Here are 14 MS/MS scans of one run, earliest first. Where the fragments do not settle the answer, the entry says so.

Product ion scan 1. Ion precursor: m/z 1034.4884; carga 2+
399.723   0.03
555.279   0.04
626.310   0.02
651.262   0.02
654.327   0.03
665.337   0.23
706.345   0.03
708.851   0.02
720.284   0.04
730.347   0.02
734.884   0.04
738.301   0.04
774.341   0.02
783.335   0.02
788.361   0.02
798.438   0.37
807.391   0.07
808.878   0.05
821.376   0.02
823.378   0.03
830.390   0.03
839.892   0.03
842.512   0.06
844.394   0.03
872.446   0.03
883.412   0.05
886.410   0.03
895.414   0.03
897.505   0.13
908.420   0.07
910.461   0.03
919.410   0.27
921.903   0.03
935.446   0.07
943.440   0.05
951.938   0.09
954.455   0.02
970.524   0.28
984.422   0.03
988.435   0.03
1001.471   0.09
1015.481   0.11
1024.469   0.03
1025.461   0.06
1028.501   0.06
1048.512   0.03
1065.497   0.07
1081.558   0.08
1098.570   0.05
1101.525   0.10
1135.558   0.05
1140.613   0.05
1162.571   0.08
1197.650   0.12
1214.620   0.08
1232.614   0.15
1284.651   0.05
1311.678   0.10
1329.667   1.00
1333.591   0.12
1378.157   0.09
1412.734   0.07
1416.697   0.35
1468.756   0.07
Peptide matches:
* EVSDGYSPPSLQTGSDATQK selected as M+1 [probable]
Assigned peaks: y7 (706.345), y8 +T (807.391), y9 +Q (935.446), y11 +SL (1135.558), y12 +P (1232.614), y13 +P (1329.667), y13²⁺ (665.337), y14 +S (1416.697), y14²⁺ (708.851), b6 (651.262), b7 +S (738.301), y12-H2O (1214.620), b7-H2O (720.284), parent-NH3²⁺ (1025.461)

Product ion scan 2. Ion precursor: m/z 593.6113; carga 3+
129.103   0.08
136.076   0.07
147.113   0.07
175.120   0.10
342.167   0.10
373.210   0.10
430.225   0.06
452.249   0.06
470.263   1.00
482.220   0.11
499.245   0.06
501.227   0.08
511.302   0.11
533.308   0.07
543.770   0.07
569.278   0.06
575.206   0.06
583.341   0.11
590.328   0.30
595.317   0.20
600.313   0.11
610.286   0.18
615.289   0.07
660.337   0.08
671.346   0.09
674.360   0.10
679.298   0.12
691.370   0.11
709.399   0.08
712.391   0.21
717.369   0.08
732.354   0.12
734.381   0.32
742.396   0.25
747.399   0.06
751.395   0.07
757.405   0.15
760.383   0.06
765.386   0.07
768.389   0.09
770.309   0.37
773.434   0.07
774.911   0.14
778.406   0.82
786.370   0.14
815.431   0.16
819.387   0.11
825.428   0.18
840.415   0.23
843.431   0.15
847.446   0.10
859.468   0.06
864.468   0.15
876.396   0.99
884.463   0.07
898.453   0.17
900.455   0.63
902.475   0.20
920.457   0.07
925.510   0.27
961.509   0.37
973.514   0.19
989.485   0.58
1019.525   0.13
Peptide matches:
* HMNVQC[Carbamidomethyl]MVSTGGTSLR selected as M+1 [secure]
Assigned peaks: y1 +R (175.120), y5 (533.308), y6 +G (590.328), y7 +T (691.370), y8 +S (778.406), b4 (482.220), b5 +Q (610.286), b6 +C[Carbamidomethyl] (770.309), y9-H2O (859.468)

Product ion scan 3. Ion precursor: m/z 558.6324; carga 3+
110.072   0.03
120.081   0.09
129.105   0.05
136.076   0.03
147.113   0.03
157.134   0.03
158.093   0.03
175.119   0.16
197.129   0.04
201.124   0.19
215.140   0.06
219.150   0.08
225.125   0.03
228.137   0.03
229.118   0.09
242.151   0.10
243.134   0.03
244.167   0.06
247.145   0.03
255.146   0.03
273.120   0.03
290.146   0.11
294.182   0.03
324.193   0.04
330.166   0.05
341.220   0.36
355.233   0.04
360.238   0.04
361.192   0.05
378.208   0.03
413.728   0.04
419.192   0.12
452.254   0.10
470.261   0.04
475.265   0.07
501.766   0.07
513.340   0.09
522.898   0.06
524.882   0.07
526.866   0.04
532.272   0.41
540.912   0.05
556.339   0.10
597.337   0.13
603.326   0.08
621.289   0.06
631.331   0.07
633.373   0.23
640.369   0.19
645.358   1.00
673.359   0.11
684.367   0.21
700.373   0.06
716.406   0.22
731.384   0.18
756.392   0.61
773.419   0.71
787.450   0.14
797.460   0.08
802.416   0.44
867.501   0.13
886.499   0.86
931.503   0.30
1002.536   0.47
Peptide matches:
* ELTDLVASQLQDGRK selected as M+1 [secure]
Assigned peaks: y1 +K (147.113), y3 +GR (360.238), y4 +D (475.265), y5 +Q (603.326), y6 +L (716.406), y8 +SQ (931.503), y9 +A (1002.536), y9²⁺ (501.766), b2 +EL (243.134), y7-H2O²⁺ (413.728), b2-H2O (225.125), a2 (215.140)

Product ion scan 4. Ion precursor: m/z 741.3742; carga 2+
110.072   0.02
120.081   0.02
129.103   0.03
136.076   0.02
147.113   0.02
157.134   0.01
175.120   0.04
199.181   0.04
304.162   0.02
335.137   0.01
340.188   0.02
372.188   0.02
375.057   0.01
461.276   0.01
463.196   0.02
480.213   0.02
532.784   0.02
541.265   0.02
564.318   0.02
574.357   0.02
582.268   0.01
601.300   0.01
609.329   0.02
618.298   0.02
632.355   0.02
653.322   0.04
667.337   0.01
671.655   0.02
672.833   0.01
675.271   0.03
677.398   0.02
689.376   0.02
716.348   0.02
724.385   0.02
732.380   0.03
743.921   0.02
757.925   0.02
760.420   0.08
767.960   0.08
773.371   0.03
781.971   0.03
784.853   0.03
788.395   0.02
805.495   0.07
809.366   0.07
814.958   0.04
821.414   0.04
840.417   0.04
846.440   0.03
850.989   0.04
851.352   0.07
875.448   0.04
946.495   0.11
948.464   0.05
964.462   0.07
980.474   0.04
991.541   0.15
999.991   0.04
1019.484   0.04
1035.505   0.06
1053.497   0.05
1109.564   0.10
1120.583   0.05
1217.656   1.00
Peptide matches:
* DKQYWADLLNSK selected as M+1 [probable]
Assigned peaks: y1 +K (147.113), y4 +LNS (461.276), y5 +L (574.357), y7 +AD (760.420), y8 +W (946.495), y9 +Y (1109.564), b3 +DKQ (372.188), y1-H2O (129.103), Imm-Y (136.076)

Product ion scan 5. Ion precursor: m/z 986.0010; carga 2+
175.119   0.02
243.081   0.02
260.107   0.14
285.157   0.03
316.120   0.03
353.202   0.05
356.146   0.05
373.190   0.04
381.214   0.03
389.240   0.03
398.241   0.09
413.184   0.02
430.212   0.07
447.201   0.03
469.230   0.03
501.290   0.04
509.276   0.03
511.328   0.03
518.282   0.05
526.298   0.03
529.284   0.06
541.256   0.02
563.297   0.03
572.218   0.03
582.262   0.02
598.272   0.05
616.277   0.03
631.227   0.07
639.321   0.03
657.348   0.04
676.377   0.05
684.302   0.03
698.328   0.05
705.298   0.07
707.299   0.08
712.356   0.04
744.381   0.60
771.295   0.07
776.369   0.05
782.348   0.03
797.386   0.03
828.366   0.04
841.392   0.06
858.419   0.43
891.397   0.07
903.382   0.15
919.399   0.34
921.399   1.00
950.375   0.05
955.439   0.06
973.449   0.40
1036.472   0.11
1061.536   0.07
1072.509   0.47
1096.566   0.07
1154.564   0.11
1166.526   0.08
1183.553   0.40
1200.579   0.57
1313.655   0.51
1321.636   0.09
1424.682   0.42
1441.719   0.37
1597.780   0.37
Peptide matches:
* MQLGVQIQVDNPEELEK selected as M+1 [secure]
Assigned peaks: y3 +LEK (389.240), y4 +E (518.282), y6 +PE (744.381), y7 +N (858.419), y8 +D (973.449), y9 +V (1072.509), y10 +Q (1200.579), y11 +I (1313.655), y12 +Q (1441.719), b2 +MQ (260.107), b3 +L (373.190), b4 +G (430.212), b5 +V (529.284), b6 +Q (657.348), y7-NH3 (841.392), y8-H2O (955.439), y10-NH3 (1183.553), y12-NH3 (1424.682), y12-H2O²⁺ (712.356), b2-NH3 (243.081), b4-NH3 (413.184), b6-H2O (639.321), a5 (501.290), GVQ internal (285.157), PEE internal (356.146), QLGV internal (398.241), PEEL internal (469.230), PEELE internal (598.272)

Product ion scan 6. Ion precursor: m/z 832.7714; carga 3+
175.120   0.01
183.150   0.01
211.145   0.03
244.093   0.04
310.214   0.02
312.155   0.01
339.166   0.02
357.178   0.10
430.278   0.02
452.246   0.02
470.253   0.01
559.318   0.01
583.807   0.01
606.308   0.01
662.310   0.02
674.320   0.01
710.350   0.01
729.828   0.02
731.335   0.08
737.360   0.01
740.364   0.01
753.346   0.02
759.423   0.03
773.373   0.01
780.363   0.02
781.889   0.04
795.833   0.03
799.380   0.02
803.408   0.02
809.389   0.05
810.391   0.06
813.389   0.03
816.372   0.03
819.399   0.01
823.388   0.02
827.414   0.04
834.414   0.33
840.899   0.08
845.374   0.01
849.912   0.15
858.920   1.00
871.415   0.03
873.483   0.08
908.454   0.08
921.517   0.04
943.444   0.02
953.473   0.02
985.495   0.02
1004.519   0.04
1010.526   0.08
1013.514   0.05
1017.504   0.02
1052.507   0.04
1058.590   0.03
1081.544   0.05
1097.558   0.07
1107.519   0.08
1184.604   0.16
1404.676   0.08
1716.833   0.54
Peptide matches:
* QDIIPLVPGGTGYSSHNTVEGVVR selected as M+1 [secure]
Assigned peaks: y1 +R (175.120), y4 +GVV (430.278), y5 +E (559.318), y7 +TV (759.423), y8 +N (873.483), y9 +H (1010.526), y10 +S (1097.558), y11 +S (1184.604), y13 +GY (1404.676), y15²⁺ +GT (781.889), y16²⁺ +G (810.391), y17 +P (1716.833), y17²⁺ (858.920), y18²⁺ +V (908.454), y20²⁺ +PL (1013.514), b2 +QD (244.093), b3 +I (357.178), b4 +I (470.253), y11-H2O²⁺ (583.807), y15-NH3²⁺ (773.373), y17-H2O²⁺ (849.912), y20-H2O²⁺ (1004.519), b3-H2O (339.166), b4-H2O (452.246), b16-NH3²⁺ (803.408), IP-CO internal (183.150), IP internal (211.145), PLV internal (310.214)

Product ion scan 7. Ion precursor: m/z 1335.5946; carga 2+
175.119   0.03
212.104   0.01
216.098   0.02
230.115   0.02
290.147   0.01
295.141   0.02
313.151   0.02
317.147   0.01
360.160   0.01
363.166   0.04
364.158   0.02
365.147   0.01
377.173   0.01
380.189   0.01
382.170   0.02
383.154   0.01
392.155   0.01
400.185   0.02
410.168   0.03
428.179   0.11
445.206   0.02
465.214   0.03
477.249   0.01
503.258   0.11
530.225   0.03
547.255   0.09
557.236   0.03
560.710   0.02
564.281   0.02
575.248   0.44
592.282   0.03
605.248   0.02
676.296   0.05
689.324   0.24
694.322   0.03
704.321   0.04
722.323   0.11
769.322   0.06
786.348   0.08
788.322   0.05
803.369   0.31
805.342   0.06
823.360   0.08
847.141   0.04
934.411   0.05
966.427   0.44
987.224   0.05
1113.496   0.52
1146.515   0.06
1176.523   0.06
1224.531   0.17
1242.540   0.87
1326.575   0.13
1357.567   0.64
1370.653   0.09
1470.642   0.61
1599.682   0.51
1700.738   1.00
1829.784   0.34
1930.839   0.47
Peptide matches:
* QTTNFFTETELDEFYNGENVDR selected as M+1 [secure]
Assigned peaks: y1 +R (175.119), y2 +D (290.147), y4 +NV (503.258), y6 +GE (689.324), y7 +N (803.369), y8 +Y (966.427), y9 +F (1113.496), y10 +E (1242.540), y11 +D (1357.567), y12 +L (1470.642), y13 +E (1599.682), y14 +T (1700.738), y15 +E (1829.784), y16 +T (1930.839), b2 +QT (230.115), b4 +TN (445.206), b5 +F (592.282), y7-NH3 (786.348), y10-H2O (1224.531), b2-H2O (212.104), b3-H2O (313.151), b4-NH3 (428.179), b5-NH3 (575.248), b6-NH3 (722.323), b7-NH3 (823.360), a5 (564.281), parent-NH3²⁺ (1326.575), TN internal (216.098), TTN internal (317.147), TNF internal (363.166), GENV internal (400.185)

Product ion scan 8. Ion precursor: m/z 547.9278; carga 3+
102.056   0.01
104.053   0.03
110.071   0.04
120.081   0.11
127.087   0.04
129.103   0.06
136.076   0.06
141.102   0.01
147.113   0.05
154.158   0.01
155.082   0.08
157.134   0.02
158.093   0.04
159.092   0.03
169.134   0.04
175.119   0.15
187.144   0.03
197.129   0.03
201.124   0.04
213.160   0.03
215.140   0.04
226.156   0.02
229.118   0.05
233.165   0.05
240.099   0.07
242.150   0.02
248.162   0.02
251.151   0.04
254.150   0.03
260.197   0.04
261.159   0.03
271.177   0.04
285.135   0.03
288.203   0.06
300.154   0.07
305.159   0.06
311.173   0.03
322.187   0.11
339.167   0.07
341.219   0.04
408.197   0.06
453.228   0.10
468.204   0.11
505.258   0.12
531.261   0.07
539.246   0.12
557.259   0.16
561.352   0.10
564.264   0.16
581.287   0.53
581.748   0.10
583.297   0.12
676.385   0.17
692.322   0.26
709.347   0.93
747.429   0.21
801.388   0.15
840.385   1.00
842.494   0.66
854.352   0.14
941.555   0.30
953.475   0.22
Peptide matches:
* EQVEAMLMQQMFR selected as M+1 [secure]
Assigned peaks: y1 +R (175.119), y2 +F (322.187), y3 +M (453.228), y4 +Q (581.287), y5 +Q (709.347), y6 +M (840.385), y7 +L (953.475), b5 (557.259), b7 +ML (801.388), y1-NH3 (158.093), y2-NH3 (305.159), y4-NH3 (564.264), b2-H2O (240.099), b3-H2O (339.167), b4-H2O (468.204), b5-H2O (539.246), a1 (102.056), VE-CO internal (201.124), VE internal (229.118), VEA internal (300.154), Imm-M (104.053), Imm-F (120.081)

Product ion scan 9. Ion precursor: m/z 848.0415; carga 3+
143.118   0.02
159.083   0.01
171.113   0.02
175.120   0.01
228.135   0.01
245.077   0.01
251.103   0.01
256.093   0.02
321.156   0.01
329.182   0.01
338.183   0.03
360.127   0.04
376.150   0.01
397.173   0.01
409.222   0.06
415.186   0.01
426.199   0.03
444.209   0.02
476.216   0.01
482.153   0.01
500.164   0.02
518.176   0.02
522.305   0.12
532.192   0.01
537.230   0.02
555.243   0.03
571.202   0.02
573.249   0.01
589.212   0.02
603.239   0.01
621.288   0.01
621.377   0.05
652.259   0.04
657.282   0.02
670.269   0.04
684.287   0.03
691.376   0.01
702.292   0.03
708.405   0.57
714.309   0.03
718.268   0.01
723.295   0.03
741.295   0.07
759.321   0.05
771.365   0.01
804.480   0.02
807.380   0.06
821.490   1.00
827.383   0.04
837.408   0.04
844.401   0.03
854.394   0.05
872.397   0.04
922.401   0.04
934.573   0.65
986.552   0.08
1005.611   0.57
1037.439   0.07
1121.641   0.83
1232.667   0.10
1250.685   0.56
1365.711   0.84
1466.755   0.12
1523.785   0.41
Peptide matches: unknown

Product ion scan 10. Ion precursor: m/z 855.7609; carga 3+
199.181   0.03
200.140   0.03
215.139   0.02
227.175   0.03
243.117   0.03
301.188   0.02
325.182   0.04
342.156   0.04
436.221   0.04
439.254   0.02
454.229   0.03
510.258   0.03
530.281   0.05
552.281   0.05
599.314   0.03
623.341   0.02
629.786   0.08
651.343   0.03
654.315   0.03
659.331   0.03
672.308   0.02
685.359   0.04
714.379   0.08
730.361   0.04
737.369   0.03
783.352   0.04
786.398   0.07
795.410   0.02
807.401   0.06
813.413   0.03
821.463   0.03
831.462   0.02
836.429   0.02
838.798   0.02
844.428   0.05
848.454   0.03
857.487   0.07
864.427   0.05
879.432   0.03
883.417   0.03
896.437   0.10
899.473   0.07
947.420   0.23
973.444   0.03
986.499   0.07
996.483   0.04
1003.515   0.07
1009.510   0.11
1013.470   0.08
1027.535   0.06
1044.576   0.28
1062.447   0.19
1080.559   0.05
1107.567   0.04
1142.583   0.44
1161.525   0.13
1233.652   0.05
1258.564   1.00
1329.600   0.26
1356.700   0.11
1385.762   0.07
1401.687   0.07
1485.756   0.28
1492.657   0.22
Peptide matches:
* EIQTFLLQVYAPVDGC[Carbamidomethyl]AEAFHR selected as M+1 [probable]
Assigned peaks: y4 (530.281), y5 +E (659.331), y6 +A (730.361), y8 +GC[Carbamidomethyl] (947.420), y9 +D (1062.447), y10 +V (1161.525), y11 +P (1258.564), y11²⁺ (629.786), y12 +A (1329.600), y13 +Y (1492.657), b4-H2O (454.229), b6-H2O (714.379), b12-H2O (1385.762), a2 (215.139), LL-CO internal (199.181), LL internal (227.175)

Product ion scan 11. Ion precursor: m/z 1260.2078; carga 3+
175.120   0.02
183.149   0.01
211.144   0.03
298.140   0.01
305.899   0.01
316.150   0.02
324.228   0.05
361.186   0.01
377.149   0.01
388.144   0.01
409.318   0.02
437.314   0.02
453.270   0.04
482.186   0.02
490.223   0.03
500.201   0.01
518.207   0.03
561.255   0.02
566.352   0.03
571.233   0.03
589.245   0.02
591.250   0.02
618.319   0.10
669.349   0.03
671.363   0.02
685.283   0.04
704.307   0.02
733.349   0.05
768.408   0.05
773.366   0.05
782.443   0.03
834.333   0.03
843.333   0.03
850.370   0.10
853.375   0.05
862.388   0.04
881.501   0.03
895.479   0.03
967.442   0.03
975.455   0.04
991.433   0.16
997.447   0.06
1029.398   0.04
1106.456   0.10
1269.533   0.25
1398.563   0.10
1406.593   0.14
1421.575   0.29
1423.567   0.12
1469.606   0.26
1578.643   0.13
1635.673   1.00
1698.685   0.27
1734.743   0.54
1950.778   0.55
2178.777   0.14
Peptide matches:
* SDLSDANFDPFTGYSEALFNDAEYDEEDKEADR selected as M+3 [probable]
* SDLSDANFDPFTGYSEALFN[Deamidated]DAEYDEEDKEADR selected as M+2 [outside chance]
The 1 Da shift has two readings: isotope or deamidation.
Assigned peaks (first sequence): y1 +R (175.120), y3 +AD (361.186), y4 +E (490.223), y5 +K (618.319), y6 +D (733.349), y7 +E (862.388), y8 +E (991.433), y9 +D (1106.456), y10 +Y (1269.533), y11 +E (1398.563), y12 +A (1469.606), y14 +ND (1698.685), b3 +SDL (316.150), b5 +SD (518.207), b6 +A (589.245), b8 +NF (850.370), b3-H2O (298.140), b5-H2O (500.201), b6-H2O (571.233), b7-H2O (685.283), a6 (561.255), SDAN internal (388.144)

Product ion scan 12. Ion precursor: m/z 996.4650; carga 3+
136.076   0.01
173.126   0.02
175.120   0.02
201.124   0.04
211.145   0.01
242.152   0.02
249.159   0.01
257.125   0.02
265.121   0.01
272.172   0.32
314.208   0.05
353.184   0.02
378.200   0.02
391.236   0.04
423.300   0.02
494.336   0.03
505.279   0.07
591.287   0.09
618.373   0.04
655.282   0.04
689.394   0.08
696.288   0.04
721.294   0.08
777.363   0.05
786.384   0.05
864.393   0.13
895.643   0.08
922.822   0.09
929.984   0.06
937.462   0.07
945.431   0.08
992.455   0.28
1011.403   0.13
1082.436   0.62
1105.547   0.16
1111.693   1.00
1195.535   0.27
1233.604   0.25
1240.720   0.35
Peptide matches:
* VSGEEGHDEAAIMDALQQLQSWGFDPR selected as M+1 [secure]
Assigned peaks: y1 +R (175.120), y2 +P (272.172), y5 +GFD (591.287), y6 +W (777.363), y7 +S (864.393), y8 +Q (992.455), y9 +L (1105.547), y10 +Q (1233.604), b7 (696.288), b10 +DEA (1011.403), b11 +A (1082.436), b12 +I (1195.535), b14²⁺ +MD (721.294), QQ internal (257.125)

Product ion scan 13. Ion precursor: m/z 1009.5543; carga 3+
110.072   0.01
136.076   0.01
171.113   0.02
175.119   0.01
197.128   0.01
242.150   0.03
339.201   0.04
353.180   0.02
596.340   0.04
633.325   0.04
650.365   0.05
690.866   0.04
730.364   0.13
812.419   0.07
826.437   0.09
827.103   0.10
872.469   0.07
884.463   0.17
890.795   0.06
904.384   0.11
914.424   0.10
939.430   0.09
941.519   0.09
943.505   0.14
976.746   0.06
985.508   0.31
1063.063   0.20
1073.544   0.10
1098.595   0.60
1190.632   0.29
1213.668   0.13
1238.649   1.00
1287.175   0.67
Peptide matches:
* LGALPPPPSAPSPIYAFHLLTAYALQYR selected as M+2 [probable]
Assigned peaks: y1 +R (175.119), y5 (650.365), y7 +AY (884.463), y8 +T (985.508), y9 +L (1098.595), y22²⁺ (1238.649), y23²⁺ +P (1287.175), b2 +LG (171.113), b3 +A (242.150), GALP internal (339.201), PPSA internal (353.180), Imm-H (110.072), Imm-Y (136.076)

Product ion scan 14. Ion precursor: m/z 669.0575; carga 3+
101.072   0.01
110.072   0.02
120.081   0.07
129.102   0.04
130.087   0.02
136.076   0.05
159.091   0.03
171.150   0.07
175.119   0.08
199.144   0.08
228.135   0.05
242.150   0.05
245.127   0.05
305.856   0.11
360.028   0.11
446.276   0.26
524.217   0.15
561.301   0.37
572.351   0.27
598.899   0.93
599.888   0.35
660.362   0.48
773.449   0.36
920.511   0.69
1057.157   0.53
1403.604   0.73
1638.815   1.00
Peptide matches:
* VVLSSPFLLQFLVDTVAR selected as M+1 [probable]
Assigned peaks: y1 +R (175.119), y4 +TVA (446.276), y5 +D (561.301), y6 +V (660.362), y7 +L (773.449), y8 +F (920.511), b2 +VV (199.144), a2 (171.150), Imm-Q (101.072), Imm-F (120.081)

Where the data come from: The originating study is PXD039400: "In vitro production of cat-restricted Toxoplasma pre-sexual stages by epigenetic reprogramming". Species in the dataset: Homo sapiens and Toxoplasma gondii RH. Proteolysis was carried out with trypsin. Tandem mass spectra were obtained on Q Exactive HF.